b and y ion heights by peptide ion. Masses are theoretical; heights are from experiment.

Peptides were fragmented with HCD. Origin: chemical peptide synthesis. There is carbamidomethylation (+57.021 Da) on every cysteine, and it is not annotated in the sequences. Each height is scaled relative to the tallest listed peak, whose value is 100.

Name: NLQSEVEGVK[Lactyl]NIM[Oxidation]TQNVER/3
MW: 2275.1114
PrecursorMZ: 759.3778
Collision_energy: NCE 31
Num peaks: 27
175.12 100 y(1)
202.12 3 y(3) 2+
228.13 39 b(2)
304.16 84 y(2)
356.19 36 b(3)
403.23 11 y(3)
443.22 9 b(4)
517.27 27 y(4)
572.27 17 b(5)
578.80 3 b(10) 2+
645.33 29 y(5)
660.83 10 y(10) 2+
671.34 7 b(6)
746.38 50 y(6)
803.40 1 y(13) 2+
816.40 2 b(14) 2+
857.40 2 b(8)
893.41 60 y(7)
956.47 11 b(9)
960.97 8 y(16) 2+
1006.50 21 y(8)
1051.51 4 b(18) 2+
1120.54 36 y(9)
1270.63 12 b(11)
1320.66 6 y(10)
1419.73 5 y(11)
1476.75 3 y(12)

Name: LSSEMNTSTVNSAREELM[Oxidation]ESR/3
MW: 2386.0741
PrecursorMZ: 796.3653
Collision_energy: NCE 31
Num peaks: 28
175.12 34 y(1)
201.12 48 b(2)
262.15 40 y(2)
288.16 26 b(3)
391.19 5 y(3)
417.20 21 b(4)
533.25 6 y(8) 2+
538.23 5 y(4)
548.24 5 b(5)
612.29 5 y(10) 2+
651.31 5 y(5)
662.28 2 b(6)
669.31 24 y(11) 2+
718.84 10 y(12) 2+
739.85 5 b(14) 2+
769.37 8 y(13) 2+
812.88 53 y(14) 2+
863.41 37 y(15) 2+
920.43 100 y(16) 2+
925.43 1 b(17) 2+
985.95 69 y(17) 2+
1050.47 8 y(18) 2+
1050.48 8 b(10)
1063.47 5 b(19) 2+
1093.99 46 y(19) 2+
1106.99 6 b(20) 2+
1137.50 21 y(20) 2+
1607.73 1 b(15)

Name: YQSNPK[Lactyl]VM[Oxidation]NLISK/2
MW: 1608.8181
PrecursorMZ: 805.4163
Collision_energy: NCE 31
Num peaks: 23
147.11 64 y(1)
234.14 46 y(2)
292.13 100 b(2)
347.23 24 y(3)
361.20 6 y(6) 2+
379.16 39 b(3)
460.31 8 y(4)
493.20 8 b(4)
559.32 85 y(9) 2+
574.36 13 y(5)
575.76 3 b(9) 2+
616.34 10 y(10) 2+
721.39 22 y(6)
723.88 1 y(12) 2+
732.36 5 b(12) 2+
790.37 12 b(6)
820.46 18 y(7)
889.44 3 b(7)
1020.58 8 y(8)
1117.63 69 y(9)
1231.67 7 y(10)
1263.60 1 b(10)
1318.70 22 y(11)

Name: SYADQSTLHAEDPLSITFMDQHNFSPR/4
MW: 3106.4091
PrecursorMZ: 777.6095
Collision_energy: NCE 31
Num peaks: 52
175.12 30 y(1)
251.10 100 b(2)
272.17 21 y(2)
322.14 12 b(3)
334.16 9 y(8) 3+
359.20 26 y(3)
379.19 13 y(6) 2+
437.17 6 b(4)
443.22 6 y(7) 2+
500.73 12 y(8) 2+
506.27 24 y(4)
527.25 8 y(13) 3+
566.25 13 y(9) 2+
602.27 3 b(11) 2+
620.32 40 y(5)
639.79 23 y(10) 2+
652.26 1 b(6)
690.31 43 y(11) 2+
702.33 2 y(18) 3+
708.31 5 b(13) 2+
746.85 12 y(12) 2+
748.02 8 y(19) 3+
757.37 27 y(6)
785.71 4 y(20) 3+
790.37 25 y(13) 2+
846.91 7 y(14) 2+
848.40 17 y(22) 3+
866.39 4 b(8)
885.43 48 y(7)
891.09 10 y(23) 3+
895.44 18 y(15) 2+
915.43 3 b(17) 2+
929.43 24 y(24) 3+
952.95 7 y(16) 2+
953.11 32 y(25) 3+
1000.46 27 y(8)
1017.47 1 y(17) 2+
1052.99 23 y(18) 2+
1054.49 9 b(19) 2+
1121.52 16 y(19) 2+
1131.50 20 y(9)
1178.06 1 y(20) 2+
1203.53 1 b(11)
1272.10 1 y(22) 2+
1278.57 22 y(10)
1301.58 1 b(23) 2+
1318.55 9 b(12)
1379.62 26 y(11)
1415.61 1 b(13)
1492.70 8 y(12)
1579.73 10 y(13)
1789.87 3 y(15)

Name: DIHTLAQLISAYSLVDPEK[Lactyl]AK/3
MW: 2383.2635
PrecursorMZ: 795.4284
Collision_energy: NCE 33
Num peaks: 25
147.11 14 y(1)
218.15 9 y(2)
229.12 7 b(2)
322.68 7 y(5) 2+
366.18 7 b(3)
390.21 7 b(7) 2+
418.27 14 y(3)
446.75 11 b(8) 2+
467.22 8 b(4)
546.81 6 b(10) 2+
547.31 5 y(4)
580.31 6 b(5)
644.36 100 y(5)
651.35 20 b(6)
759.39 35 y(6)
779.40 42 b(7)
858.46 34 y(7)
892.49 47 b(8)
971.54 14 y(8)
1005.57 21 b(9)
1058.57 25 y(9)
1092.60 7 b(10)
1163.64 5 b(11)
1221.64 13 y(10)
1379.71 8 y(12)

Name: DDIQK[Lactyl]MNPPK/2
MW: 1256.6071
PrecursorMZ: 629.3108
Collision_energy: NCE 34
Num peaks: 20
147.11 8 y(1)
231.06 15 b(2)
244.17 27 y(2)
341.22 100 y(3)
344.15 9 b(3)
393.71 1 y(6) 2+
455.26 16 y(4)
457.74 3 y(7) 2+
472.20 4 b(4)
514.28 2 y(8) 2+
556.26 4 b(9) 2+
586.30 17 y(5)
672.32 9 b(5)
786.42 36 y(6)
803.36 2 b(6)
914.48 25 y(7)
917.40 1 b(7)
1014.46 1 b(8)
1027.56 4 y(8)
1111.51 1 b(9)

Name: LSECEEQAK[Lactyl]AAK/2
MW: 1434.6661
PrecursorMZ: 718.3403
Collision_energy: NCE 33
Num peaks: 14
147.11 31 y(1)
201.12 37 b(2)
218.15 40 y(2)
289.19 75 y(3)
330.17 11 b(3)
344.70 1 y(6) 2+
489.30 64 y(4)
560.34 73 y(5)
574.25 2 b(9) 2+
688.40 61 y(6)
817.44 98 y(7)
876.34 3 b(7)
946.48 100 y(8)
1147.49 3 b(9)

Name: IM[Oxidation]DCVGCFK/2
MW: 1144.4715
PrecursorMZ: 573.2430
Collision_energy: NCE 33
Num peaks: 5
147.11 87 y(1)
261.13 96 b(2)
294.18 100 y(2)
376.15 43 b(3)
511.23 81 y(4)

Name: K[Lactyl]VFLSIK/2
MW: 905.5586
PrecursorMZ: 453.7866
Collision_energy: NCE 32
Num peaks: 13
147.11 15 y(1)
260.20 5 y(2)
300.19 3 b(2)
304.19 2 y(5) 2+
324.19 1 b(5) 2+
347.23 59 y(3)
353.73 5 y(6) 2+
447.26 7 b(3)
460.31 50 y(4)
560.34 5 b(4)
607.38 100 y(5)
647.38 5 b(5)
706.45 78 y(6)